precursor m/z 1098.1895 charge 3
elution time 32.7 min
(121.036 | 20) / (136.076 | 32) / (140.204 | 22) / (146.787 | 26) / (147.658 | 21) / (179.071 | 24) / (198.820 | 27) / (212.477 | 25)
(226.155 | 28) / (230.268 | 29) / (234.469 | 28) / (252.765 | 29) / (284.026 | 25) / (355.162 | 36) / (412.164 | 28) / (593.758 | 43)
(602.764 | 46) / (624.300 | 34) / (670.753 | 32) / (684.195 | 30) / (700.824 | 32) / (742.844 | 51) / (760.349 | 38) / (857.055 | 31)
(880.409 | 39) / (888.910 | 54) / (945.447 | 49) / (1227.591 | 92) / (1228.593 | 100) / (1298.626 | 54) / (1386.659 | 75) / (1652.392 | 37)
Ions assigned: 1227.591 -> y10 | 1298.626 -> y11 | 226.155 -> b2 | 760.349 -> b6 | 602.764 -> b10++ | 593.758 -> b10-H2O++ | 700.824 -> b12-H2O++ | 888.910 -> b16-H2O++ | 945.447 -> b17-H2O++ | 355.162 -> internal-PEQ | 136.076 -> imm. Y | 1228.593 -> y10 isotope
First choice: KPWM[Oxidation]NSYGHSLTTSTSISAPEQTLDFSYK
Estimated probability: 0.60
Close rivals: other (0.40)

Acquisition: Source organism: Escherichia coli. The sample: run type: fraction series; strain: K12; material: cells; treatment: photo-leucine labelling and in-cell UV crosslinking; dose: 0.75 mM photo-leucine; time: 22 h growth; medium: M9 minimal medium with 0.2% glucose; extract: membrane fraction, crosslinked peptides enriched by SCX and SEC; fraction: SCX20_SEC6. Peptides were generated by digestion with trypsin. Spectra were acquired on Orbitrap Fusion Lumos.